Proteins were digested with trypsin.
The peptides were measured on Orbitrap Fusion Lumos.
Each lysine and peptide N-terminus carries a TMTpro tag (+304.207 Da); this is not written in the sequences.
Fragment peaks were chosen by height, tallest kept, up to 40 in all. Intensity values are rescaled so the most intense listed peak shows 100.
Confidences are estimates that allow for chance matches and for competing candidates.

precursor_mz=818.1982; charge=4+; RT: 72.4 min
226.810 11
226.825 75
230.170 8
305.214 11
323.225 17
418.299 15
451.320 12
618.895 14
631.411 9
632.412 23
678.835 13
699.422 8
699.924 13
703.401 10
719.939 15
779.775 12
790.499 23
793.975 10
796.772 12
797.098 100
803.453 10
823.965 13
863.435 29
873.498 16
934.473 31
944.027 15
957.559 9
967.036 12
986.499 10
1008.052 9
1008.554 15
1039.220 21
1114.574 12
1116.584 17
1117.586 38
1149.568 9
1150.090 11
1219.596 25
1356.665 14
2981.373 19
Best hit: KLGLTN(+0.98)TTFQTVHGLDAPGQFSTAR 85%
Chemical formula: C133[13C]14H235N35[15N]4O44
Theoretical neutral mass: 3268.7701 Da
Matched intensity: 23%
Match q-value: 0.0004
Measured neutral mass: 3268.764 Da
Interpreted peaks: y9 934.473 | y8 863.435 | y12 1219.596 | b8++ 719.939 | b6++ 618.895 | y13 1356.665 | y13++ 678.835 | tag ion 305.214 | b14+++ 703.401 | b12++ 957.559